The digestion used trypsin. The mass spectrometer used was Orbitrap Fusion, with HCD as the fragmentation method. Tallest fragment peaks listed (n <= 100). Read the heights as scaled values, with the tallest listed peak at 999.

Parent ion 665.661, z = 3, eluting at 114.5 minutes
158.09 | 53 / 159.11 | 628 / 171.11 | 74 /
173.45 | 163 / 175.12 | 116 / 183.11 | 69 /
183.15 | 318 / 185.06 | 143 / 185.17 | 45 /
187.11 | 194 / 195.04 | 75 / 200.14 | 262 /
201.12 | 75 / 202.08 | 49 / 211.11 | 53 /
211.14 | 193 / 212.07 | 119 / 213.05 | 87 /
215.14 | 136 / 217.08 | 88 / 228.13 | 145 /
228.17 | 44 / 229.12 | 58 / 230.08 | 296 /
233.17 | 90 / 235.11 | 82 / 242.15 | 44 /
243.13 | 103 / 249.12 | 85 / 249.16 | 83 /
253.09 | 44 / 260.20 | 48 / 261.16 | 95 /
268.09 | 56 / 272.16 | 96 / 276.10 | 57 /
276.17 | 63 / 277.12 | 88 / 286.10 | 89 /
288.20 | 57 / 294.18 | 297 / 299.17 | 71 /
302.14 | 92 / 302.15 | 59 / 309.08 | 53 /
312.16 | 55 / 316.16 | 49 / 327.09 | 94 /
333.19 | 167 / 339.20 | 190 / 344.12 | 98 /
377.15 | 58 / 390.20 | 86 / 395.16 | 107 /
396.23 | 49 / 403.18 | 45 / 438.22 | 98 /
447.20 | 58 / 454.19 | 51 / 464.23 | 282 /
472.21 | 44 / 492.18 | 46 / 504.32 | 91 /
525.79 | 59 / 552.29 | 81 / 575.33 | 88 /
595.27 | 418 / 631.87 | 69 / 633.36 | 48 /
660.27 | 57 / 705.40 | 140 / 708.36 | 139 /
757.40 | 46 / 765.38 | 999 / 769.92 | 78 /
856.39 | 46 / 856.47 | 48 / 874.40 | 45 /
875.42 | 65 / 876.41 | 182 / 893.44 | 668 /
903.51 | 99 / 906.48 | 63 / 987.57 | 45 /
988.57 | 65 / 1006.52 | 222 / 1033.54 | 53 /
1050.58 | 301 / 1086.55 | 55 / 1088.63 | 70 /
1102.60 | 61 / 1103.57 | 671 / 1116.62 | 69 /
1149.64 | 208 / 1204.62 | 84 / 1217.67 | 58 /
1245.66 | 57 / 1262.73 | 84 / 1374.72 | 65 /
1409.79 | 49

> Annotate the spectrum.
{"y1-NH3": 158.09, "a2": 159.11, "int. GL": 171.11, "y1": 175.12, "int. PL-CO": 183.15, "b2": 187.11, "int. PL": 211.14, "int. LT": 215.14, "int. DT": 217.08, "int. LQ": 242.15, "int. GLT": 272.16, "int. SMG": 276.10, "y2": 276.17, "int. LQG": 299.17, "b3": 302.14, "int. MGL": 302.15, "y3-NH3": 316.16, "y3": 333.19, "int. PLQ": 339.20, "int. TSMG": 377.15, "int. PLQG": 396.23, "b4": 403.18, "y8-H2O²⁺": 438.22, "y4-NH3": 447.20, "y4": 464.23, "b5-H2O": 472.21, "y10²⁺": 552.29, "y5": 595.27, "b7-H2O": 660.27, "y6": 708.36, "y7": 765.38, "b9-H2O": 874.40, "y8-H2O": 875.42, "y8-NH3": 876.41, "y8": 893.44, "y9": 1006.52, "y10-NH3": 1086.55, "y10": 1103.57, "y11": 1204.62, "y13": 1374.72}

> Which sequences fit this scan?
SVDTSMGLTPLQGLMMGTR, almost certain

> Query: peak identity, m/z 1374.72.
Identity of m/z 1374.72: y13 - the last 13 residues (GLTPLQGLMMGTR), charge 1+.

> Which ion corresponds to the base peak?
The peak at m/z 765.38 is assigned to y7, which represents the last 7 residues (GLMMGTR), charge 1+.

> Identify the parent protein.
Acetate kinase (ackA, Q8RED7), residues 223 to 241.

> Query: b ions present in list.
b2, b3 and b4.